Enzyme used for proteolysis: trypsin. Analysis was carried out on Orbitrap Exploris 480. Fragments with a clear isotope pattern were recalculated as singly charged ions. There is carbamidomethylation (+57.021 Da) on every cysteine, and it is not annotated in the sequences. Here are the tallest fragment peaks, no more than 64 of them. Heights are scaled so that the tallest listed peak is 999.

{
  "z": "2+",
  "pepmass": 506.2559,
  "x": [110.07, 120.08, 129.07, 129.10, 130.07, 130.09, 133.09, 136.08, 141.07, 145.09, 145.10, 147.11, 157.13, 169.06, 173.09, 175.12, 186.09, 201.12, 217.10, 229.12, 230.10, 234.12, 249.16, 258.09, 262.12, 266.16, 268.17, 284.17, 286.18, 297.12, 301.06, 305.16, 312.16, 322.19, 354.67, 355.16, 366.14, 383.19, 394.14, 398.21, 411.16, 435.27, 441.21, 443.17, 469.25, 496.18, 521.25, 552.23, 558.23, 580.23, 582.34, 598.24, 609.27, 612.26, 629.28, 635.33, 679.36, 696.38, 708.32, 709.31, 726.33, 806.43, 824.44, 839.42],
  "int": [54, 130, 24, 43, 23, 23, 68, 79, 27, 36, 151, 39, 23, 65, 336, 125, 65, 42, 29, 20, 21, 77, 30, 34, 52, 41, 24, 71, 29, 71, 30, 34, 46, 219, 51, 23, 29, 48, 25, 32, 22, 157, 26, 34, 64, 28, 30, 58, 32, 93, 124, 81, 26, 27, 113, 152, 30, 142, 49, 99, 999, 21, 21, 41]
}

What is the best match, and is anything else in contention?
{"TAIPCANHK": "99%"}

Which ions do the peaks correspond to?
y6 726.33, b2 173.09, a2 145.10, y5 629.28, y6-NH3 709.31, PCANH internal 580.23, y2 284.17, AN internal 186.09, y4 469.25, immonium H 110.07, y1-H2O 129.10, y7 839.42, y2-H2O 266.16, y1 147.11, PCAN internal 443.17, PC internal 258.09, y3 398.21, b3 286.18, y5-NH3 612.26, b3-H2O 268.17, y1-NH3 130.09, y6-NH3²⁺ 355.16, PC-CO internal 230.10

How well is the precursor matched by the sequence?
Calculated m/z 506.2557 implies an error of +0.5 ppm.

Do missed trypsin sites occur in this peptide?
No missed sites.